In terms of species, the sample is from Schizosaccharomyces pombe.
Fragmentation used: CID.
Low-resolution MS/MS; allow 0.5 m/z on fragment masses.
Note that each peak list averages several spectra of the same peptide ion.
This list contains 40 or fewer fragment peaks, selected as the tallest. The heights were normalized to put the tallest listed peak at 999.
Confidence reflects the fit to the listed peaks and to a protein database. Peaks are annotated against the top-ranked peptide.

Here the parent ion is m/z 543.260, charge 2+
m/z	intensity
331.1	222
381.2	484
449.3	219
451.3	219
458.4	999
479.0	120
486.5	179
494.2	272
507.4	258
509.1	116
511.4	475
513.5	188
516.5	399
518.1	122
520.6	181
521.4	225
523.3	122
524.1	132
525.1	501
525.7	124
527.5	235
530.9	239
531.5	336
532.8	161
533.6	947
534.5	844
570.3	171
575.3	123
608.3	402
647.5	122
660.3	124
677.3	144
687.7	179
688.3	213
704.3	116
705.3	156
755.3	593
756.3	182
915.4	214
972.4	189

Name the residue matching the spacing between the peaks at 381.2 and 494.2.
The residue mass of leucine or isoleucine (L/I) is 113.1, which matches the gap of 113.0.

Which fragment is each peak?
381.2: y3; 494.2: y4; 608.3: y5; 755.3: y6; 915.4: y7; 458.4: y7^2; 972.4: y8; 331.1: b3; 705.3: b6; 575.3: b5-17; 688.3: b6-17; 677.3: a6; 756.3: y6 isotope

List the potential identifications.
#1 LGC(+57.02)FNLSM(+15.99)K (prob. 0.99)

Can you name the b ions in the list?
b3 and b6.

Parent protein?
Histone deacetylase clr6 (clr6, O59702), residues 268 to 276.